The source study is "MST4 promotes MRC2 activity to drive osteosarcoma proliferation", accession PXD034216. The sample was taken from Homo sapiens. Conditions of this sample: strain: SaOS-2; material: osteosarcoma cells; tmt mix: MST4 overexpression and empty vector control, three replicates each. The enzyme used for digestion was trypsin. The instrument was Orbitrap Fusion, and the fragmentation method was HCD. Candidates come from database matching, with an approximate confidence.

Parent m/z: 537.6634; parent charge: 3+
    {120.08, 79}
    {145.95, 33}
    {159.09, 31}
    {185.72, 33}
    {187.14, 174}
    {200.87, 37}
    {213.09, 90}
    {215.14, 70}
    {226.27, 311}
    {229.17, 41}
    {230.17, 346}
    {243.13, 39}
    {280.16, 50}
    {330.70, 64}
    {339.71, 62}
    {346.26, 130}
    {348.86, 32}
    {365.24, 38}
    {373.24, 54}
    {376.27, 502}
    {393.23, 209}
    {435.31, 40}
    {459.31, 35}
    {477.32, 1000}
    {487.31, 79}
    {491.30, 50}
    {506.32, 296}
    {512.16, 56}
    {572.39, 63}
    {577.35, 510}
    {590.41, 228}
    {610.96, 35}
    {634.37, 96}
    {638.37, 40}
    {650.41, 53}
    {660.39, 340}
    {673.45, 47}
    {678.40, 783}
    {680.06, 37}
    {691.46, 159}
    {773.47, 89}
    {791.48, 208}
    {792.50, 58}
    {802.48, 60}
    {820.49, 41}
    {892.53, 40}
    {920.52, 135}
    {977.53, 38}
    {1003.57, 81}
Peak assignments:
  376.27 y1 +K(+229.16)
  477.32 y2 +T
  590.41 y3 +L
  691.46 y4 +T
  820.49 y5 +E
  393.23 b1 +(+229.16)-Y
  506.32 b2 +L
  577.35 b3 +A
  678.40 b4 +T
  791.48 b5 +L
  920.52 b6 +E
  459.31 y2-H2O
  572.39 y3-H2O
  673.45 y4-H2O
  802.48 y5-H2O
  660.39 b4-H2O
  773.47 b5-H2O
  1003.57 b7-H2O
  365.24 a1
  892.53 a6
  187.14 int. TL-CO
  215.14 int. TL
  243.13 int. LE
  230.17 cleaved tag
Candidate: (+229.16)-YLATLETLTK(+229.16)
Confidence: 0.99
Not ruled out: none
Precursor mass error: -0.8 ppm; Intensity explained: 77%; Backbone bonds with an ion: 9 of 9; Protein match: Tyrosine-protein kinase JAK1 (JAK1, P23458); Taxon: Homo sapiens; Neutral mass: 1609.968 Da